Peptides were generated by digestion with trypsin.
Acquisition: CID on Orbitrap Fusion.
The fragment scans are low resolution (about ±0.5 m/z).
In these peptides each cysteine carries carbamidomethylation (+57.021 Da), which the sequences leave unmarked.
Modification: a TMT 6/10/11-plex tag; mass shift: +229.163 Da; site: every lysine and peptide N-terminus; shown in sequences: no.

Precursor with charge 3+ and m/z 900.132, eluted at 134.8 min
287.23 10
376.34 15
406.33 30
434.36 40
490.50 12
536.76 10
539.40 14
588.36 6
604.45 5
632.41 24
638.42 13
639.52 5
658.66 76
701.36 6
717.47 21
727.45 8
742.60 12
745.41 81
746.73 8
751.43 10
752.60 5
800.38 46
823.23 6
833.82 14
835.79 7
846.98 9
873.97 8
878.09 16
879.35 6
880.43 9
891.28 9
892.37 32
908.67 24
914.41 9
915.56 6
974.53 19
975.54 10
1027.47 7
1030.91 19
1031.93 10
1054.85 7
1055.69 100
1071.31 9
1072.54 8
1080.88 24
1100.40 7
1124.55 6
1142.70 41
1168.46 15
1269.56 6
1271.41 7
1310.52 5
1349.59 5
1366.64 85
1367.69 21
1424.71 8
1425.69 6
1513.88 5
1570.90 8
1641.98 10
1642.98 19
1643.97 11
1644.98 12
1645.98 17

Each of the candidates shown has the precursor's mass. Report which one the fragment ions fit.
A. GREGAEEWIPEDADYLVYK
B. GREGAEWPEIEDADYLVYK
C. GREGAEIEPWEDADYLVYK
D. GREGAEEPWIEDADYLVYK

C, that is, GREGAEIEPWEDADYLVYK.

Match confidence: confident, 99%
Annotation:
mz,ion
287.23,b1
376.34,y1
536.76,b8^2
539.40,y2
638.42,y3
639.52,y3 isotope
742.60,b11^2
751.43,y4
752.60,y4 isotope
800.38,b12^2
835.79,b13^2
879.35,y12^2
914.41,y5
915.56,y5 isotope
974.53,b15^2
1030.91,b16^2
1080.88,b17^2
1168.46,b9
1513.88,y10-NH3